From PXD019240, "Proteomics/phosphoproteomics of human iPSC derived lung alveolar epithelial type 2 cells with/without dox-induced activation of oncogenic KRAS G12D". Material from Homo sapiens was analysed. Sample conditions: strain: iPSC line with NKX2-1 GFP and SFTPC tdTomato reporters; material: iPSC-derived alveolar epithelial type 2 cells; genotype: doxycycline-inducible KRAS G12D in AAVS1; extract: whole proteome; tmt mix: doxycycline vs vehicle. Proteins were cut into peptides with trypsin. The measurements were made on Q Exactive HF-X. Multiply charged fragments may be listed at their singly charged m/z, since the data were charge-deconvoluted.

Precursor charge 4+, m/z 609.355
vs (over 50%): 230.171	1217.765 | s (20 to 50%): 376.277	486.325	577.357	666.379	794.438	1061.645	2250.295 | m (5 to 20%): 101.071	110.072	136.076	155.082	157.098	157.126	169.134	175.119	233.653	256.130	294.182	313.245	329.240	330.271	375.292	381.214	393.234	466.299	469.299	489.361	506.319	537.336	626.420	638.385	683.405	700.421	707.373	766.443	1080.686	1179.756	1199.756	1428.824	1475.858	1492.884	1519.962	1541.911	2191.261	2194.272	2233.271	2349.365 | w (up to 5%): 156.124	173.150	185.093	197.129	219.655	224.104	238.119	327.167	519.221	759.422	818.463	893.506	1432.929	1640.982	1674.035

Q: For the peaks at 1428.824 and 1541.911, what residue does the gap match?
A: Peak-to-peak difference 113.087; matches leucine or isoleucine (L/I), residue mass 113.084.

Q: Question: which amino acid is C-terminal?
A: Lysine [K].

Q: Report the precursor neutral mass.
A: 2433.391 Da [(m/z − 1.00728) × 4].

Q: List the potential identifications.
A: [TMT6plex]-VHAEQVLNDK[TMT6plex]ESHIK[TMT6plex] (near certain, 99%)

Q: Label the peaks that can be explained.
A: 101.071 is Imm-Q; 110.072 is Imm-H; 230.171 is cleaved tag; 233.653 is b2^2+; 329.240 is b1; 376.277 is y1; 466.299 is b2; 489.361 is y2; 537.336 is b3; 626.420 is y3; 638.385 is a4; 666.379 is b4; 700.421 is internal LNDK[TMT6plex]; 766.443 is a5; 794.438 is b5; 893.506 is b6; 1199.756 is y6; 1428.824 is y8; 1541.911 is y9; 1640.982 is y10